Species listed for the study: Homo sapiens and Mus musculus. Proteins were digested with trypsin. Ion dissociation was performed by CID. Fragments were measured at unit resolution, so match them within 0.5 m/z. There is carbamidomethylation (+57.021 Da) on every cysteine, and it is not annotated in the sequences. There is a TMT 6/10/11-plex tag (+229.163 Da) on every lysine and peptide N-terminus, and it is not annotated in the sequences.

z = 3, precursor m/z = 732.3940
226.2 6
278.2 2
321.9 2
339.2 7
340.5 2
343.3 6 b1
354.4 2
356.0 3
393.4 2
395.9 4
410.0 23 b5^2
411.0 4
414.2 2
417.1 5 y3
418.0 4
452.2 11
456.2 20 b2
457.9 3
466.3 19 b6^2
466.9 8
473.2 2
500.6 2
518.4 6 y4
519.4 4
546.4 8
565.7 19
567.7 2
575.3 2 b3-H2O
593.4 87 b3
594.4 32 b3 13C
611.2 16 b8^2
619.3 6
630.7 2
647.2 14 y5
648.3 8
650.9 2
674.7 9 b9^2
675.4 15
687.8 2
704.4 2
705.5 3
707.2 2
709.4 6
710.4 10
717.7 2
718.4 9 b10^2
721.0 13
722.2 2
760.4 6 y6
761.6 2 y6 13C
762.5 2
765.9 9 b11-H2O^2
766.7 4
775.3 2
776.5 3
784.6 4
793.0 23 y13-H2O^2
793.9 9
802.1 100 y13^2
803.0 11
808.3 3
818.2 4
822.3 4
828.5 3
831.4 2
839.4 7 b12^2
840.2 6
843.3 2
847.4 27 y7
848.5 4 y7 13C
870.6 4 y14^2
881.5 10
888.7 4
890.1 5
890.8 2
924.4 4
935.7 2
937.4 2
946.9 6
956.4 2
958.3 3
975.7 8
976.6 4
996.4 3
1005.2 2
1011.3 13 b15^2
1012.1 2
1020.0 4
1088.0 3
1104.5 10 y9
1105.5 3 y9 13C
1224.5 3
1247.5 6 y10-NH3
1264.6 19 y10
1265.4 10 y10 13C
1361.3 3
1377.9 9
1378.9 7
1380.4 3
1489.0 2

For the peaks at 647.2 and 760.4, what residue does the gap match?
Observed difference: 113.2. Matching residue: leucine or isoleucine (L/I). Residue mass: 113.1.

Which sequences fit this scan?
LIHPQLCEQSIETLER
ID confidence: 0.99